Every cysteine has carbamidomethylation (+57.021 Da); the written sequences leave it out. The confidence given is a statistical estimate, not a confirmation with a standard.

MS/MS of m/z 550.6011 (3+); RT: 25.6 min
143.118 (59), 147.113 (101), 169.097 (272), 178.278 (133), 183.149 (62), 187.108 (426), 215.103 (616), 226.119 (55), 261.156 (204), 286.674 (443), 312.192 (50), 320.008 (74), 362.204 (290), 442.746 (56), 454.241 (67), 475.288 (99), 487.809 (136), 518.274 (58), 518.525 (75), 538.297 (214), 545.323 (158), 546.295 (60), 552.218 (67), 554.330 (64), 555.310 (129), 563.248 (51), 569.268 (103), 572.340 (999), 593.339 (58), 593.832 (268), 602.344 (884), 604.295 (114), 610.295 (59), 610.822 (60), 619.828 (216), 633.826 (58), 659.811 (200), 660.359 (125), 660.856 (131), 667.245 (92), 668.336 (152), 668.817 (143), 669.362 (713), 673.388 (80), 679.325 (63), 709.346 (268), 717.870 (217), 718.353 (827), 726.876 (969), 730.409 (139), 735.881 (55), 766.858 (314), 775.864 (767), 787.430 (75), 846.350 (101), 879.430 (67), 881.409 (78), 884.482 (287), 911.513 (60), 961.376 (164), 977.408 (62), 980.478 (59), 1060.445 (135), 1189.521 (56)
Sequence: VDVERS[+79.9663]PGGTPLTNK
Chance of being right: 99%
Formula: C66H113N20O27P
Matched intensity: 69%
Bonds covered: 13 of 14
Protein: Proline-rich protein 11 (PRR11, Q96HE9)
Position in protein: 302-316
Neutral mass: 1648.781 Da
Marked peaks: y5 572.340, y14-H3PO4^2+ 726.876, y13^2+ 718.353, y14^2+ 775.864, y13-H3PO4^2+ 669.362, b2 215.103, y5^2+ 286.674, a2 187.108, y14-H2O^2+ 766.858, y3 362.204, y9 884.482, y13-H2O^2+ 709.346, y12-H3PO4^2+ 619.828, y2 261.156, y12-H2O^2+ 659.811, b6-H3PO4 668.336, y12^2+ 668.817, y7 730.409, b10-H2O 1060.445, y5-NH3 555.310, y11^2+ 604.295, y1 147.113, y4 475.288, y6 673.388, y8 787.430, internal-VERS[+79.9663] 552.218, b9-H3PO4 879.430, y5-H2O 554.330, b9 977.408, b10-H3PO4 980.478, y9^2+ 442.746, internal-TPL 312.192

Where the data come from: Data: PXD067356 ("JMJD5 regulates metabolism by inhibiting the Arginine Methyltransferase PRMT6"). The study covers Homo sapiens and Mus musculus. The proteins had been digested by trypsin. Instrument used: Orbitrap Fusion Lumos. Fragmentation used: HCD.